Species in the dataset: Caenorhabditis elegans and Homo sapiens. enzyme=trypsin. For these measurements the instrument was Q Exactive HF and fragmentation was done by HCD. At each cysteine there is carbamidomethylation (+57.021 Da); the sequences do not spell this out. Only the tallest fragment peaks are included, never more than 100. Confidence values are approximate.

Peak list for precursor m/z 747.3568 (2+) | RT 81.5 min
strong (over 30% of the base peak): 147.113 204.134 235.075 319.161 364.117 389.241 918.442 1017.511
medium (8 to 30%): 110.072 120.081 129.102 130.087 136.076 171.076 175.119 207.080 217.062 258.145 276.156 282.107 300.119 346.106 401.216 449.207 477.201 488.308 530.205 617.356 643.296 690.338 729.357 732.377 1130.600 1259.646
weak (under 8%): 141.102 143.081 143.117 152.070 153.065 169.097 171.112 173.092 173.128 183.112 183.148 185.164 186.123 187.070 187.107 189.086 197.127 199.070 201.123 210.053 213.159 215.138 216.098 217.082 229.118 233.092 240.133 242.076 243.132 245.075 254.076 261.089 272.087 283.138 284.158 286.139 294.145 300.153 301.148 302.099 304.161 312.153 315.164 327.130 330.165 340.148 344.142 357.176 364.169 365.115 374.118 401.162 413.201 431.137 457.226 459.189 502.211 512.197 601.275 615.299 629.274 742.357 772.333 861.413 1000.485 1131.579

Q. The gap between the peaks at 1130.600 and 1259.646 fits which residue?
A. The gap is 129.046, which matches glutamate (E), residue mass 129.043.

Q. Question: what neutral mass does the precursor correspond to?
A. Take the m/z, subtract 1.00728, multiply what remains by 2, and you get 1492.699 Da.

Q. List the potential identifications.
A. M[Oxidation]SEIVGEDEVLEK, 0.99

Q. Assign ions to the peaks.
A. 235.075 = b2, 364.117 = b3, 918.442 = y8, 1017.511 = y9, 389.241 = y3, 147.113 = y1, 129.102 = y1-H2O, 477.201 = b4, 207.080 = a2, 171.076 = b2-CH4SO, 1130.600 = y10, 449.207 = a4, 300.119 = b3-CH4SO, 346.106 = b3-H2O, 130.087 = y1-NH3, 258.145 = y2-H2O, 488.308 = y4, 276.156 = y2, 732.377 = y6, 617.356 = y5, 217.062 = b2-H2O, 1259.646 = y11, 312.153 = int(SEI-H2O), 201.123 = int(EV-CO), 286.139 = int(VGE), 459.189 = b4-H2O, 245.075 = int(ED), 215.138 = int(EI-CO), 185.164 = int(IV-CO), 243.132 = int(EI), 861.413 = y7, 413.201 = b4-CH4SO, 330.165 = int(SEI), 217.082 = int(SE), 199.070 = int(SE-H2O), 1000.485 = y9-NH3, 187.070 = int(GE), 229.118 = int(EV), 213.159 = int(IV), 189.086 = int(SE-CO), 302.099 = int(GED), 457.226 = int(DEVL), 374.118 = int(EDE)

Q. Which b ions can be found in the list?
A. b2, b3 and b4.